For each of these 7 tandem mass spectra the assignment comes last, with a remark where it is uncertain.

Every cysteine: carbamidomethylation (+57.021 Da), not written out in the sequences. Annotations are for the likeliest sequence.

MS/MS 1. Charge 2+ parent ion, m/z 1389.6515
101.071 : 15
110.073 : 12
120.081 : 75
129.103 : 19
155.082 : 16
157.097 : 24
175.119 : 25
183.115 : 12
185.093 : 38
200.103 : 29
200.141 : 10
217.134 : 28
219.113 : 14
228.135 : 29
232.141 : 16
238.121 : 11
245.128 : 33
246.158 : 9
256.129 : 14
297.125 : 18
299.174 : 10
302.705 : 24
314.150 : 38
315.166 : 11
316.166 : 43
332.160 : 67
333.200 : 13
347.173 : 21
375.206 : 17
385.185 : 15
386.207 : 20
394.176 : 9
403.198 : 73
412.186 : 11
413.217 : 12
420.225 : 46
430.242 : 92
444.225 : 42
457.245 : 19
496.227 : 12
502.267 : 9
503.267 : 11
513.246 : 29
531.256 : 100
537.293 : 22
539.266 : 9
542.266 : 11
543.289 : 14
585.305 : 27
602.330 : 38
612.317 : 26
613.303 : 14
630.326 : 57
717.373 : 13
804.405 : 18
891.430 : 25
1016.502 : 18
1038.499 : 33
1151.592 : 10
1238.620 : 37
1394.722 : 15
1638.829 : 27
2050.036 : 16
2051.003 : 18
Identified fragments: no ion series assigned
Possible identities: no peptide assigned

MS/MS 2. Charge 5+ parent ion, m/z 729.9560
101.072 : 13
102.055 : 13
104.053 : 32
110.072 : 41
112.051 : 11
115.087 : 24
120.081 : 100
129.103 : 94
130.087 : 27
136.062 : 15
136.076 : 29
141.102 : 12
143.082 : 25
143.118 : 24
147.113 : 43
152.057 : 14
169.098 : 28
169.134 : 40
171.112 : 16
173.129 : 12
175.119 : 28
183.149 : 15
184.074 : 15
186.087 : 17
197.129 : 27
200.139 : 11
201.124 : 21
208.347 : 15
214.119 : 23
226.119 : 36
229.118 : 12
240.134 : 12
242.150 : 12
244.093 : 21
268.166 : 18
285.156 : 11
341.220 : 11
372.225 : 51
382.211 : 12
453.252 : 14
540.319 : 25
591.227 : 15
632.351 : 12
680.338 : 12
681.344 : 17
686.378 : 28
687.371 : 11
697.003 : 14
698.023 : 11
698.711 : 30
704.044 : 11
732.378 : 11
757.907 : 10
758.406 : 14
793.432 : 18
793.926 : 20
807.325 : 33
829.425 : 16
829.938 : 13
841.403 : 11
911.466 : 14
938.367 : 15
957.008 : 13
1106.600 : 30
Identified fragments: no ion series assigned
Possible identities: no reliable match

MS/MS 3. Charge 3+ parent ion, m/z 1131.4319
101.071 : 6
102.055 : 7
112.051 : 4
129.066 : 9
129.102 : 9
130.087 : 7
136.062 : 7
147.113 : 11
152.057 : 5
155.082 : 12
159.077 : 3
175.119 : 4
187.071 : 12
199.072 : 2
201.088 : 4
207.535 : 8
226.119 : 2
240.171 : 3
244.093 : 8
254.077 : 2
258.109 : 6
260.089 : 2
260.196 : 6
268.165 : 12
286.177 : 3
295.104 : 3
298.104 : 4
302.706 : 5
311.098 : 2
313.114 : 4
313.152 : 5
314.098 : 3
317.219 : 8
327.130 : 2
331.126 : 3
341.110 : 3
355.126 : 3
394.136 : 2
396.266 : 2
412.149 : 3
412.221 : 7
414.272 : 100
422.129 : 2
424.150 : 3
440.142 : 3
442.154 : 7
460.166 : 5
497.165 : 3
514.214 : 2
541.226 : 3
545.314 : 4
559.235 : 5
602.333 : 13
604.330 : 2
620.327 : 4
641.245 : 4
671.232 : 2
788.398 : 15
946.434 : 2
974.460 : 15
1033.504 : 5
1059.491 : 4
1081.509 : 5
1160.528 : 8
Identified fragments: no ion series assigned
Possible identities: unknown

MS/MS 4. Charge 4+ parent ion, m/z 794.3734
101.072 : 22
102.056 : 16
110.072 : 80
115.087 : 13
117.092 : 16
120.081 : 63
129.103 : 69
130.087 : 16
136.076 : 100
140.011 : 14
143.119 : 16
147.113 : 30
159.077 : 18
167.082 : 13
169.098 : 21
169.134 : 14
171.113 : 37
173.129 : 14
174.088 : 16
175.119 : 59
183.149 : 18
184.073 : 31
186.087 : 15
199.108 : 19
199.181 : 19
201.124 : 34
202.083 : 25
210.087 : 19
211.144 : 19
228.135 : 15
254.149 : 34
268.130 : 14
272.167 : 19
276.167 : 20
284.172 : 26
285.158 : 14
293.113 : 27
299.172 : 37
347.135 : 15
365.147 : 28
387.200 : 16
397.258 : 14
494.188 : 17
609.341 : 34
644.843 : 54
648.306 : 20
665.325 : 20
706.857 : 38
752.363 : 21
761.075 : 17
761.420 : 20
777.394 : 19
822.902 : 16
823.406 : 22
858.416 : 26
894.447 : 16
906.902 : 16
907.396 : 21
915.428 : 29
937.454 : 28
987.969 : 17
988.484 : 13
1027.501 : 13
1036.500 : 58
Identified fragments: no ion series assigned
Possible identities: not identified

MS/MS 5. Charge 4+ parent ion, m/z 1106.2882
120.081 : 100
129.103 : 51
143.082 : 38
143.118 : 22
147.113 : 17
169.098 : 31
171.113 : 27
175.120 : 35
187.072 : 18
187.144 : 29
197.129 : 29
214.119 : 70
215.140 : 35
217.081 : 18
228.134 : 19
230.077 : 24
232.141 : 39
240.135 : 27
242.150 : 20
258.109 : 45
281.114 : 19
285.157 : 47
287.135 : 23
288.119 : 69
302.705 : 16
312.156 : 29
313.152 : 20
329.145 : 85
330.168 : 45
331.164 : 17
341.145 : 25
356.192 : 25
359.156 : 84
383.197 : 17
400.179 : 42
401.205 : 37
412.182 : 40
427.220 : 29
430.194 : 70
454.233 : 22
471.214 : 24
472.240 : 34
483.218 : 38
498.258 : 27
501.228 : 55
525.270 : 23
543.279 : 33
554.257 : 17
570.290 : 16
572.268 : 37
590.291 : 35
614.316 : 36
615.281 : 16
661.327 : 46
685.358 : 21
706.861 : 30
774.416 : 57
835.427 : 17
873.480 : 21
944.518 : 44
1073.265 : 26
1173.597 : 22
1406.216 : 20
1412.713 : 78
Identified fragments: no ion series assigned
Possible identities: none found

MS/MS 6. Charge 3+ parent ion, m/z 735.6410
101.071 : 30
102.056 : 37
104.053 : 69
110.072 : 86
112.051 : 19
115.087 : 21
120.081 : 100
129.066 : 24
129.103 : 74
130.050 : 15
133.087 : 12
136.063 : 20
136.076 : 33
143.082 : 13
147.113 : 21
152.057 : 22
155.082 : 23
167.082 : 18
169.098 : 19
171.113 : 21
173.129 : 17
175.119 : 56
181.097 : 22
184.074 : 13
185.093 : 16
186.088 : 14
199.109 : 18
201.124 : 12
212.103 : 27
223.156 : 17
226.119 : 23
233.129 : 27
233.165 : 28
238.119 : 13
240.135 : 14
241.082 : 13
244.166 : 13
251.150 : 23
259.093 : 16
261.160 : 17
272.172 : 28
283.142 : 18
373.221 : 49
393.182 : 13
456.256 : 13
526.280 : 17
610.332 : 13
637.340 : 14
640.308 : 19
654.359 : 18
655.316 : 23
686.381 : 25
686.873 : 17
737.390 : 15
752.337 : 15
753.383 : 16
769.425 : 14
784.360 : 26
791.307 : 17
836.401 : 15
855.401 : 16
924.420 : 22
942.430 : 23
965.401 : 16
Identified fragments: imm. E 102.056, imm. M 104.053, imm. H 110.072, imm. F 120.081, y1 175.119, a2 223.156, b2 251.150, y3 373.221, y4-H3PO4 456.256, b5 526.280, y6-H3PO4 654.359, b6 655.316, y6 752.337, b7 784.360, b8 855.401, b9-H2O 924.420, b9 942.430
Possible identities:
1. HLGFAEEASMGAAT[+79.9663]PTT[+79.9663]PTR (0.95)
PTMs: phosphorylation on T14 and phosphorylation on T17
Chemical formula: C87H139N25O36P2S

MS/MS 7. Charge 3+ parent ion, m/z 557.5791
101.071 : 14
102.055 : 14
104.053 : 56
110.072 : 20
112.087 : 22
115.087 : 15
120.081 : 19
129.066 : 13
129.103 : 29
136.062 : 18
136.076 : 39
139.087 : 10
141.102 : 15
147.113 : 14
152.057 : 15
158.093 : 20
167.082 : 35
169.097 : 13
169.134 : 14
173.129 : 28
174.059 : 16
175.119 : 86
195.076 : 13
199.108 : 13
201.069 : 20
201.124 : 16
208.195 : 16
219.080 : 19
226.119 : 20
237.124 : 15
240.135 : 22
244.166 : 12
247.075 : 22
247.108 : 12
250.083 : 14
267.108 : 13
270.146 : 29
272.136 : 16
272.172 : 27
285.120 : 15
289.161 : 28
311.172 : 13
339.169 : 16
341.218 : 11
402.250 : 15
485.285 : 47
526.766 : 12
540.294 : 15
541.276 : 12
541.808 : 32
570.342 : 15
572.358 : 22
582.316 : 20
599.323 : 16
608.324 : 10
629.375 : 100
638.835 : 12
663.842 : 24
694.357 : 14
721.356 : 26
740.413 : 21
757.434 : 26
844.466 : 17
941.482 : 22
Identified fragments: imm. E 102.055, imm. M 104.053, imm. R-NH3 112.087, y1-NH3 158.093, y1 175.119, a2 219.080, b2 247.075, y3-NH3 272.136, y3 289.161, int(PVGG) 311.172, y7-H3PO4^2 341.218, y5 485.285, y11-H3PO4^2 541.808, y12-H3PO4^2 599.323, y13-H3PO4^2 663.842, y14-H3PO4^2 721.356
Possible identities:
1. MDEDSTGRLT[+79.9663]PVGGR (0.70)
2. MDEDS[+79.9663]TGRLTPVGGR (0.20)
3. MDEDST[+79.9663]GRLTPVGGR (0.05)
Too few site-determining ions to place the modification firmly.

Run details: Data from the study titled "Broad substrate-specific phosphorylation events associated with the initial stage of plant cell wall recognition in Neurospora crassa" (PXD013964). The sample comes from Neurospora crassa. MS/MS acquired on Q Exactive.